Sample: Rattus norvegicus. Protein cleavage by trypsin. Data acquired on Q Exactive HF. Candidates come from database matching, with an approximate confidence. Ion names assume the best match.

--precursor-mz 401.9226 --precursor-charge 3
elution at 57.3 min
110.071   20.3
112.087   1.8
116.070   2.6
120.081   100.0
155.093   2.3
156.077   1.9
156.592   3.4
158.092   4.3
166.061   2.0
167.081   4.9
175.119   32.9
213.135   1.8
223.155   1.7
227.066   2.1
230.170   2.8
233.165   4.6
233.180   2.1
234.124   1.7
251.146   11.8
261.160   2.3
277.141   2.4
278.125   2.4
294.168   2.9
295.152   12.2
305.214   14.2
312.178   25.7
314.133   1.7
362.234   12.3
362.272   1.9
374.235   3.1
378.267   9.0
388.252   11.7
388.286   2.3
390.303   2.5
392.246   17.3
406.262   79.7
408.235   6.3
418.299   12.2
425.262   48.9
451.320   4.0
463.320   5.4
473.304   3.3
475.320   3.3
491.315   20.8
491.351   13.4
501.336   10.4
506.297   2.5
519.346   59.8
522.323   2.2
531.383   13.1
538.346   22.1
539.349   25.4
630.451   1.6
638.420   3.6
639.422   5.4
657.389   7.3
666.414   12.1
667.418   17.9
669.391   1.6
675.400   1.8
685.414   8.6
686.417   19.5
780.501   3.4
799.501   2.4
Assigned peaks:
| m/z | ion |
|---|---|
| 110.071 | Imm-H |
| 112.087 | Imm-R-NH3 |
| 120.081 | Imm-F |
| 156.592 | y2(2+) |
| 158.092 | y1-NH3 |
| 175.119 | y1 |
| 213.135 | y3(2+) |
| 233.165 | IF-CO internal |
| 261.160 | IF internal |
| 294.168 | y2-H2O |
| 295.152 | y2-NH3 |
| 305.214 | tag ion |
| 312.178 | y2 |
| 378.267 | a1 |
| 406.262 | b1 |
| 408.235 | y3-NH3 |
| 425.262 | y3 |
| 491.351 | a2 |
| 501.336 | b2-H2O |
| 519.346 | b2 |
| 538.346 | y4 |
| 638.420 | a3 |
| 666.414 | b3 |
| 685.414 | y5 |
ID: (tmtpro)-TIFLLHR
Est. probability: 0.99
Other possibilities: none found
Molecular formula: C51[13C]7H95N13[15N]2O12; Monoisotopic mass: 1202.7460 Da; Precursor error: -0.0 ppm; Explained intensity: 67%; Bond coverage: 6 of 6; Species: Rattus norvegicus; Residues the ladder does not order: none